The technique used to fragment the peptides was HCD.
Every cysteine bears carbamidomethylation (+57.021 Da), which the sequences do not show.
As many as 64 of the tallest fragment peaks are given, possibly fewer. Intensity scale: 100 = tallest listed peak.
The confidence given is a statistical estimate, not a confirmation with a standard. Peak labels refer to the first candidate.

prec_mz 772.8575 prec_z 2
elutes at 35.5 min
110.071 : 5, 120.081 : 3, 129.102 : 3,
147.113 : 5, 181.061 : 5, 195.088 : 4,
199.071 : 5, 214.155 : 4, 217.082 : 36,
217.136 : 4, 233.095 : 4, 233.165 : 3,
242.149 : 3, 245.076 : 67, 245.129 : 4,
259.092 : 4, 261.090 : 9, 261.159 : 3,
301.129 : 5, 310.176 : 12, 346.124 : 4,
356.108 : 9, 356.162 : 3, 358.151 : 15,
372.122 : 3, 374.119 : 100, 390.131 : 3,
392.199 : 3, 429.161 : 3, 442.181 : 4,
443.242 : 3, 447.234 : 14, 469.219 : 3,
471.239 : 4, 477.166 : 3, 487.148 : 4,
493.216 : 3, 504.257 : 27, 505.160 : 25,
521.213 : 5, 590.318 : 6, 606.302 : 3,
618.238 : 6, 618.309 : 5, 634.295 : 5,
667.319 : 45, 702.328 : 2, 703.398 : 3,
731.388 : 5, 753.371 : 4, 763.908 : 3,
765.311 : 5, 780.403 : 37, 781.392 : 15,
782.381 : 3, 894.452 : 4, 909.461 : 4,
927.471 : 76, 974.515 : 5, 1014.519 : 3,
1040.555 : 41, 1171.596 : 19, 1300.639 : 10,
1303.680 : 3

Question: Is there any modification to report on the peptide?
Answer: No, nothing to report.

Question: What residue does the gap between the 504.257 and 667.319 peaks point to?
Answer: A gap of 163.062 fits tyrosine (Y), residue mass 163.063.

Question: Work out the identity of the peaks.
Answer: 147.113 y1, 310.176 y2, 447.234 y3, 504.257 y4, 667.319 y5, 780.403 y6, 927.471 y7, 1040.555 y8, 1171.596 y9, 1300.639 y10, 245.076 b2, 374.119 b3, 505.160 b4, 618.238 b5, 765.311 b6, 129.102 y1-H2O, 356.108 b3-H2O, 487.148 b4-H2O, 217.082 a2, 346.124 a3, 477.166 a4, 195.088 GH internal, 233.095 EM-CO internal, 233.165 LF-CO internal, 259.092 EE internal, 261.090 EM internal, 261.159 LF internal, 301.129 HY internal, 358.151 YGH internal, 372.122 EEM-H2O internal, 390.131 EEM internal, 392.199 MLF internal, 521.213 YGHY internal, 110.071 imm H, 120.081 imm F

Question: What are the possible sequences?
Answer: DEEMLFIYGHYK
Confidence: 99%

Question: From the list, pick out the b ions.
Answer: b2, b3, b4, b5 and b6.

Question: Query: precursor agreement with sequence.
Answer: theoretical_mz=772.8581; error=-0.8 ppm.

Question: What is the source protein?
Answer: Acyl-CoA-binding protein (DBI, P07108), residues 22 to 33.